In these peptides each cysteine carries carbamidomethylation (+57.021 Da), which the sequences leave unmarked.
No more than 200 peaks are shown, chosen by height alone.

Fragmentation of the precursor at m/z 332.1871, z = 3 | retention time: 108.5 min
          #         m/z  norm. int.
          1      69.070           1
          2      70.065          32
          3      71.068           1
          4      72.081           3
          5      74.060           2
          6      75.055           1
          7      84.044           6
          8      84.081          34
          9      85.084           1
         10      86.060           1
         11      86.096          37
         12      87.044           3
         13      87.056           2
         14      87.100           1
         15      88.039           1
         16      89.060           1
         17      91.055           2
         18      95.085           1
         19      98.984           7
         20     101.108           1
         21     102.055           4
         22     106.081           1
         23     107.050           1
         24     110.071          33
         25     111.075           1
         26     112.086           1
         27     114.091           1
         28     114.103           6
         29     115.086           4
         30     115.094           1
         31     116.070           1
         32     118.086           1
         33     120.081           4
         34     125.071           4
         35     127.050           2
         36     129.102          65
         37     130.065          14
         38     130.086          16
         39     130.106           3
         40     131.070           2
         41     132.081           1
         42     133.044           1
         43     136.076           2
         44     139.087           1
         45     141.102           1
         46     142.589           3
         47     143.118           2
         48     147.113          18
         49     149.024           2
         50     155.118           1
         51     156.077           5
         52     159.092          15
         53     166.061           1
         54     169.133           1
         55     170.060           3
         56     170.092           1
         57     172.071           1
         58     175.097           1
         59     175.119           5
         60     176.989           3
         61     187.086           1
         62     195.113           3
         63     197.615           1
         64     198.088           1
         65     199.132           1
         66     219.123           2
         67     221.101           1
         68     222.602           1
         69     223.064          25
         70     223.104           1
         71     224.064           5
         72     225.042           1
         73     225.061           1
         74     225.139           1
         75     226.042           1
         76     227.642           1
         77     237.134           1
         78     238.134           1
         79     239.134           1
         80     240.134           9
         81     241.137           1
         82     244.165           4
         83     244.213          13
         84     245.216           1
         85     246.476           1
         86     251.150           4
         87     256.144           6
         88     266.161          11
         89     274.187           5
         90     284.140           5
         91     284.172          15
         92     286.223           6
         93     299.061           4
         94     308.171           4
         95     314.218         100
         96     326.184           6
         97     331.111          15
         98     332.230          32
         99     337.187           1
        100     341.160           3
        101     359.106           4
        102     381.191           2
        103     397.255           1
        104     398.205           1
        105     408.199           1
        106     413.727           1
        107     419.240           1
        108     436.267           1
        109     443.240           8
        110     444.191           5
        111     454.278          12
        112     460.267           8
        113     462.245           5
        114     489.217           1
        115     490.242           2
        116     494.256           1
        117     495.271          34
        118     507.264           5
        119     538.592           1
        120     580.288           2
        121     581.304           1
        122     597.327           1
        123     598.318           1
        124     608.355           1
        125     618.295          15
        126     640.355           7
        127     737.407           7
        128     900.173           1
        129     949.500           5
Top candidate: EKPWGIHK (prob. 0.99)
Modifications: none
Elemental formula: C47H71N13O11
Mass error: -0.1 ppm
Intensity explained: 45%
Explained peaks:
129.102  y1-H2O
86.096  L/I immonium
84.081  K-NH3 immonium
110.071  H immonium
70.065  P immonium
147.113  y1
130.086  y1-NH3
284.172  y2
159.092  W immonium
454.278  y4
266.161  y2-H2O
240.134  b2-H2O
640.355  y5
737.407  y6
84.044  E-H2O immonium
326.184  precursor-H2O³⁺
102.055  a1
308.171  int GIH
341.160  int PWG
130.106  y1-H2O iso1
142.589  y2²⁺
580.288  b5-H2O
74.060  y1²⁺
337.187  b3-H2O
111.075  H immonium iso1
436.267  y4-H2O
85.084  K-NH3 immonium iso1
397.255  y3
87.100  L/I immonium iso1
71.068  P immonium iso1
101.108  K immonium
241.137  b2-H2O iso1
227.642  y4²⁺
199.132  y3²⁺
246.476  y6³⁺

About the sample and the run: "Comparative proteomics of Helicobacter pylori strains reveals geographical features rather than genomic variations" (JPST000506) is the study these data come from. Sample details: organism: Helicobacter pylori. Digestion: trypsin.